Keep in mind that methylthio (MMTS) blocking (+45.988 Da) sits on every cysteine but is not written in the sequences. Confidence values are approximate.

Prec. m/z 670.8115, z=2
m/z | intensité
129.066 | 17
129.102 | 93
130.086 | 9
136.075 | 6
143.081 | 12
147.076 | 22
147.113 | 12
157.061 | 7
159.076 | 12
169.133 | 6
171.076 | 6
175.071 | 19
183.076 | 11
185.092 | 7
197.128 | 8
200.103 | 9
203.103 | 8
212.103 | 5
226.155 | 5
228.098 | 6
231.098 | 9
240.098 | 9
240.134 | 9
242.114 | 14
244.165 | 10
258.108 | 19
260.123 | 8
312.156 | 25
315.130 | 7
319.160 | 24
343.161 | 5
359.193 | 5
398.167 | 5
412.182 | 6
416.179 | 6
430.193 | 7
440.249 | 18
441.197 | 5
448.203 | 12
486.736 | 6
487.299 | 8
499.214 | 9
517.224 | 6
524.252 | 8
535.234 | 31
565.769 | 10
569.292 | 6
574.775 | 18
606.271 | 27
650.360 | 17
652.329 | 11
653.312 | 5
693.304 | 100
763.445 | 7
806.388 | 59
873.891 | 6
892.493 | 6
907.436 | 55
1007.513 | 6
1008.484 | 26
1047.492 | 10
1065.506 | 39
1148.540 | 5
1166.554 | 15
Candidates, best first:
#1 SSTGTTLSASEGDK [very high, 99%]
Modified residues: none
Formula: C52H89N15O26
Theoretical neutral mass: 1339.6103 Da
Share of listed intensity explained: 70%
Bond coverage: 11 of 13
Species: Marchantia polymorpha
Assignments: 147.113 (y1), 319.160 (y3), 448.203 (y4), 606.271 (y6), 693.304 (y7), 907.436 (y9), 1008.484 (y10), 1065.506 (y11), 1166.554 (y12), 175.071 (b2), 535.234 (b6), 806.388 (b9), 129.102 (y1-H2O), 130.086 (y1-NH3), 430.193 (y4-H2O), 1047.492 (y11-H2O), 524.252 (y11-H2O++), 1148.540 (y12-H2O), 574.775 (y12-H2O++), 157.061 (b2-H2O), 258.108 (b3-H2O), 315.130 (b4-H2O), 416.179 (b5-H2O), 517.224 (b6-H2O), 147.076 (a2), 159.076 (int. TG), 185.092 (int. TT-H2O), 203.103 (int. TT), 242.114 (int. TGT-H2O), 260.123 (int. TGT), 359.193 (int. LSAS)
Further peaks fit a co-eluting peptide: AQNM(ox)M(ox)EHEDEIYSRPK, 3+, precursor 670.63. Ions: 200.103 (b2), 244.165 (y2), 487.299 (y4), 650.360 (y5), 763.445 (y6), 892.493 (y7), 1007.513 (y8)

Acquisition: Biological source: Marchantia polymorpha. The enzyme used for digestion was trypsin. Instrument used: Orbitrap Exploris 480. Fragmentation used: HCD.